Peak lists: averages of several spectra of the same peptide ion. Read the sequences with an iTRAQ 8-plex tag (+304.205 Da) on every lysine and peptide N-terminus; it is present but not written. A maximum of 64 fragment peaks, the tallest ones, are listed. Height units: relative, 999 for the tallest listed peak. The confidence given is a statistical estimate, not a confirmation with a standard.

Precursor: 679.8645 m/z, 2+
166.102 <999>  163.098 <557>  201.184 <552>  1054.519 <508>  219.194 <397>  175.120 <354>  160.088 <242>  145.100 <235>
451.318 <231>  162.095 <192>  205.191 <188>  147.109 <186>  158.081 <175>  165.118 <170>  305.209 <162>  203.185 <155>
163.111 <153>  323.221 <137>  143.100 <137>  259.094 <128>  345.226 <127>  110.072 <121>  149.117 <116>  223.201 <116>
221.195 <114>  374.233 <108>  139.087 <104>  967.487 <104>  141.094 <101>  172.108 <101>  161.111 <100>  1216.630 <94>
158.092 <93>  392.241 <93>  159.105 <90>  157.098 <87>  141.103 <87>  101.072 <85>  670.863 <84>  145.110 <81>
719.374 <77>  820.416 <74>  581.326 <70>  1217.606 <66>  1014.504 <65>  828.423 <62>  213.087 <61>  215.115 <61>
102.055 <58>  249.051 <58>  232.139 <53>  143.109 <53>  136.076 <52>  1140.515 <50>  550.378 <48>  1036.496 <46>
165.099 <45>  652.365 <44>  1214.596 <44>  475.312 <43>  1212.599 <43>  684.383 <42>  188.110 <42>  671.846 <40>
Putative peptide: SFTGSTEIGR (0.90)
Modified residues: only the fixed ones
Formula: C51[13C]7H95N16[15N]O20
Theoretical neutral mass: 1357.7144 Da
Matched intensity: 15%
Source protein: Succinate-semialdehyde dehydrogenase [NADP(+)] GabD (gabD, P25526)
Residues: 230-239
Order taken from the database: G4-E7
Fragment annotation:
ion	m/z
y1	175.120
y2	232.139
y3	345.226
y7	719.374
y8	820.416
y9	967.487
b1	392.241
b7	1014.504
y1-NH3	158.092
y2-NH3	215.115
precursor-H2O 2+	670.863
imm. E	102.055
intact tag	305.209

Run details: The analysed material came from Escherichia coli. Precursors were fragmented using HCD.